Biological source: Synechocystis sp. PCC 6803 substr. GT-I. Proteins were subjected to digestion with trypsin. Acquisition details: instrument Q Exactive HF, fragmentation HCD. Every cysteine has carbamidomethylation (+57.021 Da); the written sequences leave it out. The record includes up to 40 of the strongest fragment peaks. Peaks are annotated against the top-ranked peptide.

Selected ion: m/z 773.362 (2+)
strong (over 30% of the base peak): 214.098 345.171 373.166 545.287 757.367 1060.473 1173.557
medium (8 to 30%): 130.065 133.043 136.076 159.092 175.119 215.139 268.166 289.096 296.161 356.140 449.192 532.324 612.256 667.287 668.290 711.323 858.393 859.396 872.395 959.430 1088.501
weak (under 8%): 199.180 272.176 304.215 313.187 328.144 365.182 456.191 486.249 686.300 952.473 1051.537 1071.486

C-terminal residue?
R = arginine.

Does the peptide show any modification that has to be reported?
No modification to report.

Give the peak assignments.
imm. C(cam): 133.043
imm. W: 159.092
y1: 175.119
IT internal: 215.139
a2: 345.171
b2: 373.166
b3: 486.249
y4: 545.287
y6: 757.367
y7: 872.395
y8: 959.430
y9: 1060.473
y10: 1173.557

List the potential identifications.
  WWITSDPDPLCR (prob. 99%)

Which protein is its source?
Slr0065 protein (slr0065, Q55157), residues 54 to 65.

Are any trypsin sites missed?
No, none.